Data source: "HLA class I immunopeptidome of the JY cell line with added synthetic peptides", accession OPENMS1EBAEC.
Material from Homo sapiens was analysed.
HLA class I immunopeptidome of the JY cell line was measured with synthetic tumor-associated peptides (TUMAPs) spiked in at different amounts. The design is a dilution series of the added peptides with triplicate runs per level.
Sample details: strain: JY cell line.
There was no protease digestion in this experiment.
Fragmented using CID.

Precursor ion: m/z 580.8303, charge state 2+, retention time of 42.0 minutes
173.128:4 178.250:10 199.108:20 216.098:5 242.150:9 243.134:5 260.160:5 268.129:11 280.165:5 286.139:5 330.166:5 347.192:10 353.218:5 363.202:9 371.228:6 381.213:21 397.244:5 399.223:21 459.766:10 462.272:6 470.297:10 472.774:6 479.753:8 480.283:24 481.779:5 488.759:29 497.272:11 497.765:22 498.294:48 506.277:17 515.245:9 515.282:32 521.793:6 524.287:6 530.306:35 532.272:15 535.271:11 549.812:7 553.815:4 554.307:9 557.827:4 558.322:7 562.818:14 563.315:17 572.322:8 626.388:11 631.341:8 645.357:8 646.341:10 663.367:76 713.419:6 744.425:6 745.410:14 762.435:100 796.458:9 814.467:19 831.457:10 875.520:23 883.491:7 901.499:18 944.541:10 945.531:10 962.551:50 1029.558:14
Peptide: TPSLVKSTSQL
Assignment confidence: confident
Not ruled out: none
Formula: C50H89N13O18 | Theoretical neutral mass: 1159.6449 Da | Source protein: ATP synthase F(0) complex subunit C2, mitochondrial (ATP5MC2, Q06055) | Taxon: Homo sapiens | Measured neutral mass: 1159.646 Da | Order not shown by the fragments: none
Fragment ions: 199.108 (b2), 216.098 (int(SQ)), 242.150 (y2-H2O), 243.134 (y2-NH3), 260.160 (y2), 268.129 (b3-H2O), 286.139 (b3), 330.166 (y3-NH3), 347.192 (y3), 371.228 (a4), 381.213 (b4-H2O), 397.244 (int(PSLV)), 399.223 (b4), 470.297 (a5), 472.774 (y9-H2O++), 480.283 (b5-H2O), 481.779 (y9++), 498.294 (b5), 506.277 (b10-H2O++), 515.282 (b10++), 521.793 (y10-NH3++), 530.306 (y10++), 535.271 (y5), 572.322 (parent-NH3++), 626.388 (b6), 645.357 (y6-H2O), 646.341 (y6-NH3), 663.367 (y6), 713.419 (b7), 744.425 (y7-H2O), 745.410 (y7-NH3), 762.435 (y7), 796.458 (b8-H2O), 814.467 (b8), 875.520 (y8), 883.491 (b9-H2O), 901.499 (b9), 944.541 (y9-H2O), 945.531 (y9-NH3), 962.551 (y9), 1029.558 (b10)